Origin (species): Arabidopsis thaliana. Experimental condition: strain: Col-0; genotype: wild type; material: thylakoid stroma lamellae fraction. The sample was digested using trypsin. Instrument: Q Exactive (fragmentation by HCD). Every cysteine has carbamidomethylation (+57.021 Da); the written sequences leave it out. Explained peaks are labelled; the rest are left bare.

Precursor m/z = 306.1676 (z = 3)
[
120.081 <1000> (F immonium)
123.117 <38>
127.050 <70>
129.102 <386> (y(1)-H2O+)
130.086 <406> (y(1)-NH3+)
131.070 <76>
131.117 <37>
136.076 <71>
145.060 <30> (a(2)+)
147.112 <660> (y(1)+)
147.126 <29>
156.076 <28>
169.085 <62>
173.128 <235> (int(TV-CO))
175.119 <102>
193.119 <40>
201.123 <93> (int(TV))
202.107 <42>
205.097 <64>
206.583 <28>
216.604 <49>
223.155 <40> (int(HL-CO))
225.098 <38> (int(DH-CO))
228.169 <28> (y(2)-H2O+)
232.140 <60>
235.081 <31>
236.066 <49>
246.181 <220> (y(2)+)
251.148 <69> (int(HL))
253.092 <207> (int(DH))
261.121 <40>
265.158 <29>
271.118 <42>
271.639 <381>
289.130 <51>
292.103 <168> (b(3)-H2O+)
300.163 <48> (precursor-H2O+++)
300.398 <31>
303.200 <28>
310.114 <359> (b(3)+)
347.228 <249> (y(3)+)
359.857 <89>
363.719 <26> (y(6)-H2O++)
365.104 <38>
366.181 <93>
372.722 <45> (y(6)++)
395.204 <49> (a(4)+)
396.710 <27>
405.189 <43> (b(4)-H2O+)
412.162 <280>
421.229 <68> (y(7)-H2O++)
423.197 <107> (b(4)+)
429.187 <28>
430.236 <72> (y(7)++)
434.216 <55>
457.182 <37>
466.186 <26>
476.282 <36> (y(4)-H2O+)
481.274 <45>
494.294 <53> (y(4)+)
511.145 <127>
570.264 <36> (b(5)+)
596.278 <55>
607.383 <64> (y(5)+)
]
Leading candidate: GDHLFTVK [99%]
Formula: C42H65N11O12 | Theoretical neutral mass: 915.4814 Da | Precursor mass error: -0.5 ppm | Share of listed intensity explained: 67% | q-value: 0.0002 | Neutral mass: 915.481 Da | Stretches of unproven order: none